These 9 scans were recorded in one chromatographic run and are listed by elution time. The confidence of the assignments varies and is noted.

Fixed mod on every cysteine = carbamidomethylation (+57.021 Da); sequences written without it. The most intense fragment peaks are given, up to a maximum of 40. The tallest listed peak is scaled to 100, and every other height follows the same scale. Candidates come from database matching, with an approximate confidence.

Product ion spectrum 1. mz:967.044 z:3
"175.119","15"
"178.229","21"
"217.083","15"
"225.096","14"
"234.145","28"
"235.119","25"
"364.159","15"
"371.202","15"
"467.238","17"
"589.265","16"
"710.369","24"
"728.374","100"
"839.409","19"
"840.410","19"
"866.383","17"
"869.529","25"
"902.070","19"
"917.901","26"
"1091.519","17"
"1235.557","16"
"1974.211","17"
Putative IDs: {"DTDSTGS[Phospho]PDRDGMQPS[Phospho]PHEPPYHSK as its M+1 isotope": "30%", "DTDS[Phospho]TGSPDRDGMQPS[Phospho]PHEPPYHSK as its M+1 isotope": "10%", "DTDST[Phospho]GSPDRDGMQPS[Phospho]PHEPPYHSK as its M+1 isotope": "5%", "DTDS[Phospho]TGS[Phospho]PDRDGMQPSPHEPPYHSK as its M+1 isotope": "5%", "none of these": "50%"}
Peak identities (best match): 728.374 -> y6+; 234.145 -> y2+; 235.119 -> internal-PH; 710.369 -> y6-H2O+; 840.410 -> y7-H2O+ M+1; 839.409 -> y7-H2O+; 1091.519 -> y9+; 364.159 -> internal-PHE; 217.083 -> b2+; 371.202 -> y3+; 225.096 -> internal-HS

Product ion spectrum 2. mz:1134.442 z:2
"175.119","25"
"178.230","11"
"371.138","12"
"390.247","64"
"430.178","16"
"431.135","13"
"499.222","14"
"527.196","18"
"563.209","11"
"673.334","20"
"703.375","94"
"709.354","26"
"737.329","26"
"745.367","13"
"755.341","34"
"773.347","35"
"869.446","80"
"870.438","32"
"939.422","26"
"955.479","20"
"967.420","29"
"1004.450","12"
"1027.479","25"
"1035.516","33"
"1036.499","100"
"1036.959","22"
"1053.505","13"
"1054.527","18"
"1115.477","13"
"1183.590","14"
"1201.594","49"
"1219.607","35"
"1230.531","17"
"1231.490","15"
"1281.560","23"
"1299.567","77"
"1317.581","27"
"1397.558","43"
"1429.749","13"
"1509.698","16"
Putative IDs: {"M[Oxidation]GPSSSPIPS[Phospho]PS[Phospho]PS[Phospho]PTDSKR": "90%"}
Peak identities: 703.375 -> y6+; 869.446 -> y8-H3PO4+; 390.247 -> y3+; 1397.558 -> y12-H3PO4+; 773.347 -> b8+; 755.341 -> b8-H2O+; 967.420 -> y8+; 709.354 -> b8-CH4SO+; 939.422 -> b10-H3PO4+; 175.119 -> y1+; 1231.490 -> y10+; 371.138 -> b4-H2O+; 563.209 -> b6+

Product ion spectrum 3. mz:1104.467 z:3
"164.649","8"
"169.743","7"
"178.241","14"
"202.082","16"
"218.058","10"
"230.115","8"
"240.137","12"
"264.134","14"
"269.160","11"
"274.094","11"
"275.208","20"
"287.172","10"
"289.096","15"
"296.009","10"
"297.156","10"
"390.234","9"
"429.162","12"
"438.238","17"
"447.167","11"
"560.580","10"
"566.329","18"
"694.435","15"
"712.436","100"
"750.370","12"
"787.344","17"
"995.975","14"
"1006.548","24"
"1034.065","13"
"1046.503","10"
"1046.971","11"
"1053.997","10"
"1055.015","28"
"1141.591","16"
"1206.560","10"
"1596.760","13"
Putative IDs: {"GGSLGCQTETDPDTQS[Phospho]PPYMGATS[Phospho]PPKDKK as its M+1 isotope": "40%", "GGSLGCQTETDPDT[Phospho]QSPPYMGATS[Phospho]PPKDKK as its M+1 isotope": "5%", "none of these": "55%"}
Peak identities (best match): 712.436 -> y6+; 275.208 -> y2+; 566.329 -> internal-PPKDK; 438.238 -> internal-PPKD; 202.082 -> b3+; 1596.760 -> y14+; 429.162 -> internal-TDPD; 447.167 -> internal-GCQT; 297.156 -> b4-H2O+; 390.234 -> y3+; 230.115 -> internal-GAT

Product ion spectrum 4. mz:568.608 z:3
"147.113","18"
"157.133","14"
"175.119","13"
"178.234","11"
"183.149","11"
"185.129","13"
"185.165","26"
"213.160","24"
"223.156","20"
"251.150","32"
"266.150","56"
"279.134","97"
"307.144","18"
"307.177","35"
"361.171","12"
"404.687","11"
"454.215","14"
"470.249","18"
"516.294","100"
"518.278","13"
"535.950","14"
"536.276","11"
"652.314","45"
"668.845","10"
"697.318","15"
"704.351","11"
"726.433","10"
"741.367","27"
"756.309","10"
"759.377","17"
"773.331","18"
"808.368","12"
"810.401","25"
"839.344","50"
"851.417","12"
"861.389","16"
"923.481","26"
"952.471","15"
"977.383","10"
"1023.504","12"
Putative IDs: {"HIPPAPLASS[Phospho]PTFCK as its M+1 isotope": "95%", "HIPPAPLAS[Phospho]SPTFCK as its M+1 isotope": "5%"}
Peak identities (best match): 516.294 -> b5+; 266.150 -> internal-PPA; 652.314 -> y5+; 307.177 -> b6++; 251.150 -> b2+; 223.156 -> a2+; 307.144 -> y2+; 147.113 -> y1+; 454.215 -> y3+; 361.171 -> y6-H3PO4++; 808.368 -> y7-H3PO4+; 404.687 -> y7-H3PO4++; 726.433 -> b7+; 977.383 -> y8+

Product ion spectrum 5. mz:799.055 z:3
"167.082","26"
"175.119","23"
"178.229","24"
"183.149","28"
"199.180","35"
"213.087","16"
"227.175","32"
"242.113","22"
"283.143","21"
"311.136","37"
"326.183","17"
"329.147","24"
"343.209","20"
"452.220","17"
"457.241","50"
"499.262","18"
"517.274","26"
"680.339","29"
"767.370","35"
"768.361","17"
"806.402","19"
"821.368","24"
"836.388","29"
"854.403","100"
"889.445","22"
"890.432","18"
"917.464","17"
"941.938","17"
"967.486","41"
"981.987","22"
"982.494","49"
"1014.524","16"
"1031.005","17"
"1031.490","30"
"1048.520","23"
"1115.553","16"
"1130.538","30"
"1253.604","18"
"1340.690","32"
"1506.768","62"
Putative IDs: {"GLYPGSSKPS[Phospho]PIYISSYSSPAR as its M+1 isotope": "90%", "GLYPGSS[Phospho]KPSPIYISSYSSPAR as its M+1 isotope": "5%"}
Peak identities (best match): 854.403 -> y8+; 1506.768 -> y14-H3PO4+; 457.241 -> internal-PGSSK; 967.486 -> y9+; 767.370 -> y7+; 1340.690 -> y12+; 1130.538 -> y10+; 836.388 -> y8-H2O+; 680.339 -> y6+; 517.274 -> y5+; 329.147 -> internal-PGSS; 175.119 -> y1+; 242.113 -> internal-PGS; 343.209 -> y3+; 499.262 -> y5-H2O+; 326.183 -> y3-NH3+

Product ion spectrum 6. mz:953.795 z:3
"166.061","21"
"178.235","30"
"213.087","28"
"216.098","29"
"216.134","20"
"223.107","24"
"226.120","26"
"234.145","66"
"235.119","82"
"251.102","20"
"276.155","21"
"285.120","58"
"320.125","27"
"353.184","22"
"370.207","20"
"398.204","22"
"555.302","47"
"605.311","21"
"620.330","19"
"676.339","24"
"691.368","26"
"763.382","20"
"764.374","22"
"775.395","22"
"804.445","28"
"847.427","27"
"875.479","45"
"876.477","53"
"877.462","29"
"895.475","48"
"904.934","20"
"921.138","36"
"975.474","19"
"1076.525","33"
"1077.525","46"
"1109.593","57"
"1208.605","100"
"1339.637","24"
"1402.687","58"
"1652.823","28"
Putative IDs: {"SQS[Phospho]LPHSATVTLSGTSDPHALADSALSK as its M+1 isotope": "25%", "SQSLPHSATVTLS[Phospho]GTSDPHALADSALSK as its M+1 isotope": "15%", "SQSLPHSATVT[Phospho]LSGTSDPHALADSALSK as its M+1 isotope": "10%", "SQSLPHSATVTLSGTS[Phospho]DPHALADSALSK as its M+1 isotope": "10%", "none of these": "40%"}
Peak identities (best match): 234.145 -> y2+; 285.120 -> b3-H3PO4+; 1109.593 -> y11+; 876.477 -> y9+ M+1; 555.302 -> y11++; 875.479 -> y9+; 216.098 -> b2+; 804.445 -> y8+; 1652.823 -> y17-NH3+; 691.368 -> y7+; 398.204 -> b4-H3PO4+; 216.134 -> y2-H2O+; 620.330 -> y6+

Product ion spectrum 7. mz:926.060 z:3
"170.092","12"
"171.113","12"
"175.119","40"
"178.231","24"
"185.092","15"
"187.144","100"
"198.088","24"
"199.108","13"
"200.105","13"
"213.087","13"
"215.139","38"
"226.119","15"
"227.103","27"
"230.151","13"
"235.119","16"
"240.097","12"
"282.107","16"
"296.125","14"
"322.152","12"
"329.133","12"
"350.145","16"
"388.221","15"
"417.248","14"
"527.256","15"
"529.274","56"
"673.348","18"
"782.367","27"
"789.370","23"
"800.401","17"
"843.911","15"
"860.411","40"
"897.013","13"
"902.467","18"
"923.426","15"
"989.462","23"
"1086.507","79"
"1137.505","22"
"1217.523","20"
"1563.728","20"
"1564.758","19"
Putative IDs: {"QSMSSQS[Phospho]LDKAAEDMPEAEQDLER as its M+1 isotope": "25%", "QSMSS[Phospho]QSLDKAAEDMPEAEQDLER as its M+1 isotope": "25%", "QS[Phospho]MSSQSLDKAAEDMPEAEQDLER as its M+1 isotope": "20%", "QSMS[Phospho]SQSLDKAAEDMPEAEQDLER as its M+1 isotope": "15%"}
Peak identities (best match): 1086.507 -> y9+; 175.119 -> y1+; 860.411 -> y7+; 198.088 -> b2-H2O+; 989.462 -> y8+; 789.370 -> y6+; 1217.523 -> y10+; 417.248 -> y3+; 322.152 -> y5-NH3++; 329.133 -> b3-H2O+

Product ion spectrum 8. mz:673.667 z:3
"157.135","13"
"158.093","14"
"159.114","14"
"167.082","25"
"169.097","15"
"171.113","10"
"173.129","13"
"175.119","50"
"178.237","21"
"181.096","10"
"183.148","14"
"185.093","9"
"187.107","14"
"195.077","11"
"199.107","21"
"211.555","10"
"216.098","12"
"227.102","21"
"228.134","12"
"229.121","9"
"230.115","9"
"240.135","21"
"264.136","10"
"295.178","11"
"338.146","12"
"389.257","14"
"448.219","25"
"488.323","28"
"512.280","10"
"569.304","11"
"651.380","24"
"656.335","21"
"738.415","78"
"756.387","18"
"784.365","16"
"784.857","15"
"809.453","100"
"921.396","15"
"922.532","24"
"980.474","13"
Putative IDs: {"TKS[Phospho]PTPESSTIASYVTLR as its M+1 isotope": "35%", "TKSPT[Phospho]PESSTIASYVTLR as its M+1 isotope": "25%", "T[Phospho]KSPTPESSTIASYVTLR as its M+1 isotope": "10%", "TKSPTPES[Phospho]STIASYVTLR as its M+1 isotope": "10%", "none of these": "20%"}
Peak identities (best match): 809.453 -> y7+; 738.415 -> y6+; 175.119 -> y1+; 488.323 -> y4+; 651.380 -> y5+; 922.532 -> y8+; 199.107 -> internal-PT; 227.102 -> internal-PE; 389.257 -> y3+; 158.093 -> y1-NH3+; 338.146 -> b6-NH3++; 171.113 -> internal-PT-CO; 181.096 -> internal-PT-H2O

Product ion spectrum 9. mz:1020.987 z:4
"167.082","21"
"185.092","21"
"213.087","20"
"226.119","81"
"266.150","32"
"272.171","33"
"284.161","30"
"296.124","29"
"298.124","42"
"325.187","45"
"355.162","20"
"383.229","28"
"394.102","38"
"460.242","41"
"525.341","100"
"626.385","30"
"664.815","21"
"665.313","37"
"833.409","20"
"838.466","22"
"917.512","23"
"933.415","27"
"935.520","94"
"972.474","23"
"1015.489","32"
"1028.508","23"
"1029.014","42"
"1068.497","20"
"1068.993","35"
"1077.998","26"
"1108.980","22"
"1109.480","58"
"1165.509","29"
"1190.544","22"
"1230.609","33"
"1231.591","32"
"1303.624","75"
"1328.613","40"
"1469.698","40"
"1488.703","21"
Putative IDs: {"IPQEPRPSPEGDPS[Phospho]PPPPPTPMSALVPDT[Phospho]PPDTPPALK as its M+1 isotope": "45%", "IPQEPRPSPEGDPSPPPPPT[Phospho]PMSALVPDT[Phospho]PPDTPPALK as its M+1 isotope": "10%", "none of these": "45%"}
Peak identities (best match): 525.341 -> y5+; 935.520 -> y9+; 1303.624 -> b12+; 1029.014 -> b20-H3PO4++ M+1; 1328.613 -> y12+; 1469.698 -> b14-H3PO4+; 394.102 -> internal-PDT[Phospho]; 665.313 -> y12++ M+1; 1068.993 -> b20-NH3++; 266.150 -> internal-PPA; 626.385 -> y6+; 1028.508 -> b20-H3PO4++; 917.512 -> y9-H2O+; 838.466 -> y8+; 664.815 -> y12++; 355.162 -> internal-PQE; 1068.497 -> b20-H2O++

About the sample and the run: Derived from Mus musculus. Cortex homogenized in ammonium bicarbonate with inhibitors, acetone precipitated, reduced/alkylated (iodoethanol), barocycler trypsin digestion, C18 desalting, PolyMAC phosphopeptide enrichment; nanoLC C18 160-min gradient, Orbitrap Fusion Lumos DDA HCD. Experimental condition: strain: C57; material: sensorimotor cortex homogenate; treatment: monomeric alpha-synuclein (control); time: 3 months post-injection; extract: phosphopeptide enrichment (PolyMAC). The protease here was trypsin. How were the spectra acquired? On Orbitrap Fusion Lumos, using HCD.